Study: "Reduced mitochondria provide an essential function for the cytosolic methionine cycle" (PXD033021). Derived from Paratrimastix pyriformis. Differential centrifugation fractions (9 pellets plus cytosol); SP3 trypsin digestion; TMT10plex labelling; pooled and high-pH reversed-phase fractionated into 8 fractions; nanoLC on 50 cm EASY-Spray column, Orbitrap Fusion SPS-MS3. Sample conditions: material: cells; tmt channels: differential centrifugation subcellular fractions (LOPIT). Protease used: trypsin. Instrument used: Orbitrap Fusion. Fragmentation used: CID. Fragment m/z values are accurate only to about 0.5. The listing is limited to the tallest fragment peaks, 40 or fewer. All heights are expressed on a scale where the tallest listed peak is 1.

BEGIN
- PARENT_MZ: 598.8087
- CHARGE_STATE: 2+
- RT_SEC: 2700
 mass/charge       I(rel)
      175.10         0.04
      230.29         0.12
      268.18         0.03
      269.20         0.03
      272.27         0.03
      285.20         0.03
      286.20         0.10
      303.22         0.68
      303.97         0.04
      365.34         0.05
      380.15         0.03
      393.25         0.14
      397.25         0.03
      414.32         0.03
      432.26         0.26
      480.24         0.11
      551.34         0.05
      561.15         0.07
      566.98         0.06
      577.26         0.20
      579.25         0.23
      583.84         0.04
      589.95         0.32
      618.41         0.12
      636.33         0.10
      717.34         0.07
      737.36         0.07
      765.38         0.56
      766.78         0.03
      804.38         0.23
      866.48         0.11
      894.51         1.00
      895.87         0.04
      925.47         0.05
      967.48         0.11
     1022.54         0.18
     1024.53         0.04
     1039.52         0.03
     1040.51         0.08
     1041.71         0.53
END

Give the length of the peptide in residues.
8 residues in total.

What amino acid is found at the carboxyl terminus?
R = arginine.

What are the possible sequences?
1. (+229.16)-YSVGEEQR (prob. 99%)

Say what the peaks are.
175.10: y1
272.27: y4-18^2
285.20: y2-18
286.20: y2-17
303.22: y2
365.34: a1
393.25: b1
414.32: y3-18
432.26: y3
480.24: b2
551.34: a3
579.25: b3
589.95: parent-18^2
618.41: y5 or b4-18
636.33: b4
717.34: y6
737.36: a5
765.38: b5
804.38: y7
866.48: a6
894.51: b6
1022.54: b7

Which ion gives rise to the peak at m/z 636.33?
The annotation at m/z 636.33 is b4, which stands for the first 4 residues (YSVG), charge 1+.